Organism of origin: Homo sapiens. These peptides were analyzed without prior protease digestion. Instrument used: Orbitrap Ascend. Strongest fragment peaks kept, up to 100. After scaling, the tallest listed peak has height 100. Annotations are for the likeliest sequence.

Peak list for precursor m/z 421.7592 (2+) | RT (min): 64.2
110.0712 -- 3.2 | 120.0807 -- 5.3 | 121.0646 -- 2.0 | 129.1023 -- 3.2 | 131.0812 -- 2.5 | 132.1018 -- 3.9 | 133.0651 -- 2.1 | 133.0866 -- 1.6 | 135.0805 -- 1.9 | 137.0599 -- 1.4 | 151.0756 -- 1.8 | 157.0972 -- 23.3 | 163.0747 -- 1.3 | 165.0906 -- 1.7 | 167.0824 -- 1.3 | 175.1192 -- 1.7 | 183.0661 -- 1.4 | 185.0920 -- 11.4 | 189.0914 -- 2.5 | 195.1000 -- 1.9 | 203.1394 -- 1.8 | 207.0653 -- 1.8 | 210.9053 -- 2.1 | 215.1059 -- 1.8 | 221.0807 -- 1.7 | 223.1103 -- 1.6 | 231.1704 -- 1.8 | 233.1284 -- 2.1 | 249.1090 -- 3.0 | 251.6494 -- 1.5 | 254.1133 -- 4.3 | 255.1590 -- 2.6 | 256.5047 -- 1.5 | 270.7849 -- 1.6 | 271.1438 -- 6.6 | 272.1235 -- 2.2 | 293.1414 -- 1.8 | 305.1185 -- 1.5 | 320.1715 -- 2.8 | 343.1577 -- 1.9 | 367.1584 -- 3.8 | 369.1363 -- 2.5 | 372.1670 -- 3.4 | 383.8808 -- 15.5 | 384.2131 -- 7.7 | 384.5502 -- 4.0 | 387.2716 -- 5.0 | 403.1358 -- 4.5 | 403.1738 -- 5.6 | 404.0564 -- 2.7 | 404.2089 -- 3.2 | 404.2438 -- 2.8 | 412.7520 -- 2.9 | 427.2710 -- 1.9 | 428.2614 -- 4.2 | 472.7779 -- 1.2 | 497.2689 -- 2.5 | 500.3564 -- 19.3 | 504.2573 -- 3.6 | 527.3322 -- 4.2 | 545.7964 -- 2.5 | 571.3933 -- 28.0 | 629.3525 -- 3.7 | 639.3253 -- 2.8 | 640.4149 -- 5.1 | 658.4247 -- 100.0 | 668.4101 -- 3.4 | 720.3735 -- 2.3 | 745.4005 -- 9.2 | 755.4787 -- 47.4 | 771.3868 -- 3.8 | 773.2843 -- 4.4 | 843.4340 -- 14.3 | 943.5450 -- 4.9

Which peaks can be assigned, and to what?
132.1018 y1 | 157.0972 a2 | 167.0824 b2-H2O | 185.0920 b2 | 231.1704 y2 | 254.1133 b3-H2O | 272.1235 b3 | 343.1577 b4 | 387.2716 y3 | 412.7520 precursor-H2O^2 | 428.2614 SALR internal | 500.3564 y4 | 571.3933 y5 | 640.4149 y6-H2O | 658.4247 y6 | 755.4787 y7

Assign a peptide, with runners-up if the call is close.
SPSALRVL
Confidence: 0.99
Lower-ranked matches: n/a

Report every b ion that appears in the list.
b2, b3 and b4.